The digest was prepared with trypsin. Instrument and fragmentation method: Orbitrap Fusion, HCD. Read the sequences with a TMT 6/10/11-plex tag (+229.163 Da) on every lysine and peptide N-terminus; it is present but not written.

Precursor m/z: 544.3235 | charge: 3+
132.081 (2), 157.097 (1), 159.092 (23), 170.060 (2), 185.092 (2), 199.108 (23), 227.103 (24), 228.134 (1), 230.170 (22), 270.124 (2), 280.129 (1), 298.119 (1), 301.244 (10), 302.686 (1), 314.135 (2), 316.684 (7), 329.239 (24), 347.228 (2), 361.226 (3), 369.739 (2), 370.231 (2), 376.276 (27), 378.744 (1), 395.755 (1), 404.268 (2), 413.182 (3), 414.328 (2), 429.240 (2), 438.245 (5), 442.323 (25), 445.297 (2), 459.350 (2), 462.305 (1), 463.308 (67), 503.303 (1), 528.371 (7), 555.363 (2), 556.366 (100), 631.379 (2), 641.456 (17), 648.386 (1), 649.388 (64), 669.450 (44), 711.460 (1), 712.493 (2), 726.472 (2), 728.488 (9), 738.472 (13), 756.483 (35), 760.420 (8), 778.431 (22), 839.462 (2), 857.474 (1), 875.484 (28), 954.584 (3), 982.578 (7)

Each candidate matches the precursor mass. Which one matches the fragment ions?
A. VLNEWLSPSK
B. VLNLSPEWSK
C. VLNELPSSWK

Result: B, VLNLSPEWSK. Counting the matched b and y ions gives 5 for A, 12 for B and 6 for C.

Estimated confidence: confident
Interpreted peaks:
ion	m/z
y1	376.276
y2	463.308
y3	649.388
y4	778.431
y5	875.484
y5++	438.245
b1	329.239
b2	442.323
b3	556.366
b4	669.450
b5	756.483
b7	982.578
y2-H2O	445.297
y3-H2O	631.379
y3-NH3++	316.684
y4-H2O	760.420
y5-H2O	857.474
y5-H2O++	429.240
b5-H2O	738.472
a1	301.244
a2	414.328
a3	528.371
a4	641.456
a5	728.488
a7	954.584
int. SP-CO	157.097
int. SP	185.092
int. PE-CO	199.108
int. PE	227.103
int. LN	228.134
int. SPE	314.135
int. PEW	413.182
imm. W	159.092
intact tag	230.170